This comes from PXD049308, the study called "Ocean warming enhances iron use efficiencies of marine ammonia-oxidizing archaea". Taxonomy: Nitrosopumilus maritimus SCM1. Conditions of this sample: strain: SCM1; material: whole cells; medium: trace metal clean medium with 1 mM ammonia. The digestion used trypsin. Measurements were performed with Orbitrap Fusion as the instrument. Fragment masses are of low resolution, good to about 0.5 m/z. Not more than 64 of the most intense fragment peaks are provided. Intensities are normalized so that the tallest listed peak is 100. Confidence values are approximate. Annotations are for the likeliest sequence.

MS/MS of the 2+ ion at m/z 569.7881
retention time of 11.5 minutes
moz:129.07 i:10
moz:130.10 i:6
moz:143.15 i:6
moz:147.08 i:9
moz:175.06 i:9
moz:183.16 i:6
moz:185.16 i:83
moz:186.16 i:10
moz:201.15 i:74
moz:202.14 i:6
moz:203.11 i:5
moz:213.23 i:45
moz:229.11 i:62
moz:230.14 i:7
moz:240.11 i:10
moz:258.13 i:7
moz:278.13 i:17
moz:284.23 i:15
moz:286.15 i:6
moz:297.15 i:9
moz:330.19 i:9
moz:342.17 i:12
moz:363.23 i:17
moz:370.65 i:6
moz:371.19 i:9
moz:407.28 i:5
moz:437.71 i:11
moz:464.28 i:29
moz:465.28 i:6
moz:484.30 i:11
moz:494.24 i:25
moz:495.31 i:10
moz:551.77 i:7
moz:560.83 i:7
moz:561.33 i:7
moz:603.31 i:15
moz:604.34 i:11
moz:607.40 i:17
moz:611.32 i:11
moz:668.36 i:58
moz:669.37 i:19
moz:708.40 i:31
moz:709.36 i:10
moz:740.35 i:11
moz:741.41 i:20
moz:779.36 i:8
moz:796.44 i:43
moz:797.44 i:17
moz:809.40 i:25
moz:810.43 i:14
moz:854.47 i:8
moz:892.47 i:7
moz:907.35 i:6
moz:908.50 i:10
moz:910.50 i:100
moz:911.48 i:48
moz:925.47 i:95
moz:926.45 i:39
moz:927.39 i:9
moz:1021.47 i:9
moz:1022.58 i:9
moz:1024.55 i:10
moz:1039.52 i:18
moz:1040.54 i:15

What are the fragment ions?
147.08	y1
278.13	y2
407.28	y3
494.24	y4
607.40	y5
708.40	y6
809.40	y7
910.50	y8
1039.52	y9
229.11	b2
330.19	b3
129.07	y1-H2O
892.47	y8-H2O
1021.47	y9-H2O
201.15	a2
560.83	prec-H2O^2
495.31	y4 13C
709.36	y6 13C
810.43	y7 13C
911.48	y8 13C
1040.54	y9 13C

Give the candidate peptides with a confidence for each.
1. VETTTISEMK, very high

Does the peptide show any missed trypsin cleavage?
Missed sites: 0.

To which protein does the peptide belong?
Citrate synthase (Nmar_1099, A9A4L7), residues 293 to 302.